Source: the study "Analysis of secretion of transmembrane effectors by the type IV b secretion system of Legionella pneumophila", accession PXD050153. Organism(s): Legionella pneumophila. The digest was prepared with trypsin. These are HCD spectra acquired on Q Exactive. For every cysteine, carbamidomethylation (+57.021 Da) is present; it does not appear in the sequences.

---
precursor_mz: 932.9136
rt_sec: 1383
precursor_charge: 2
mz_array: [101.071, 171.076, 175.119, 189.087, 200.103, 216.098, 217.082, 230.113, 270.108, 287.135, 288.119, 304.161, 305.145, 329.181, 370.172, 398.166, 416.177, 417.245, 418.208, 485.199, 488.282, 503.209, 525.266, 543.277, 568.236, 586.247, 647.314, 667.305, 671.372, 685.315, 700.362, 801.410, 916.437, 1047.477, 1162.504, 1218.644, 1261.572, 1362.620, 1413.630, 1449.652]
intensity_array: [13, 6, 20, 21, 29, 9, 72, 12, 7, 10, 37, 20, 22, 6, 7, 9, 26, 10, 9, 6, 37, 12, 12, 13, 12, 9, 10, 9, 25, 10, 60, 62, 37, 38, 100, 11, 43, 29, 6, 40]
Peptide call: SEAQSTVDMDTPDAIER
ID confidence: near certain, 99%
Modified residues: none
Elemental formula: C74H121N21O33S
Calculated monoisotopic mass: 1863.8156 Da
Mass error: -1.6 ppm
Explained intensity: 83%
Backbone bonds with an ion: 14 of 16
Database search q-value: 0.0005
Order not fixed by the main ion series: S1-E2, P12-D13
Marked peaks: 175.119 is y1, 304.161 is y2, 417.245 is y3, 488.282 is y4, 700.362 is y6, 801.410 is y7, 916.437 is y8, 1047.477 is y9, 1162.504 is y10, 1261.572 is y11, 1362.620 is y12, 1449.652 is y13, 217.082 is b2, 288.119 is b3, 416.177 is b4, 503.209 is b5, 287.135 is y2-NH3, 270.108 is b3-H2O, 398.166 is b4-H2O, 485.199 is b5-H2O, 586.247 is b6-H2O, 685.315 is b7-H2O, 189.087 is a2, 200.103 is int(AQ), 216.098 is int(QS), 101.071 is imm Q